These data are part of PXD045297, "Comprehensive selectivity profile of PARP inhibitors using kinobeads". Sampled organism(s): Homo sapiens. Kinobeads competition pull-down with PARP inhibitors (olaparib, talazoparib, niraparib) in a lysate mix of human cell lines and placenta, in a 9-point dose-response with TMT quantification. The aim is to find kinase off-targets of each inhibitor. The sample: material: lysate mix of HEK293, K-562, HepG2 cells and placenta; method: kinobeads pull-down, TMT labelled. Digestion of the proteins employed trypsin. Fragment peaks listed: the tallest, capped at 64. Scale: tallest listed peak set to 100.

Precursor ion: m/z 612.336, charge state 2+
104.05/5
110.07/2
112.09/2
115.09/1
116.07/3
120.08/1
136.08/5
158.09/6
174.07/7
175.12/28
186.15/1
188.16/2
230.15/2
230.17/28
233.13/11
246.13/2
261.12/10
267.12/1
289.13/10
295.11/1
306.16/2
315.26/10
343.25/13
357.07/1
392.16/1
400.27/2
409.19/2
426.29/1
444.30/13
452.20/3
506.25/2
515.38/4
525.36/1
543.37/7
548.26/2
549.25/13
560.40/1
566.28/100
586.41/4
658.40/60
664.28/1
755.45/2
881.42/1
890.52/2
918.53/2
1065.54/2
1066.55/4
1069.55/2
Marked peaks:
- 566.28: y4
- 658.40: b4
- 175.12: y1
- 230.17: intact tag
- 343.25: b1
- 444.30: b2
- 549.25: y4-17
- 233.13: internal PY-28
- 315.26: a1
- 289.13: y2-17
- 261.12: internal PY
- 543.37: b3
- 158.09: y1-17
- 104.05: Imm-M
- 136.08: Imm-Y
- 515.38: a3
- 452.20: y3-17
- 755.45: b5
- 548.26: y4-18
- 112.09: Imm-R-17
- 306.16: y2
- 426.29: b2-18
- 664.28: y5-17
- 267.12: internal YM-28
- 295.11: internal YM
- 881.42: y7
- 392.16: internal PYM
- 525.36: b3-18
Putative peptide: [+229.1629]-LTVDPYMR
Probability correct: 99%
Chemical formula: C52[13C]4H91N12[15N]O15S
Explained intensity: 89%
Bonds covered: 7 of 7
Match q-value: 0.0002
Protein: Prostaglandin reductase 1 (PTGR1, Q14914)
Residues: 44-51
Specificity: one end was not made by the enzyme
Stretches of unproven order: none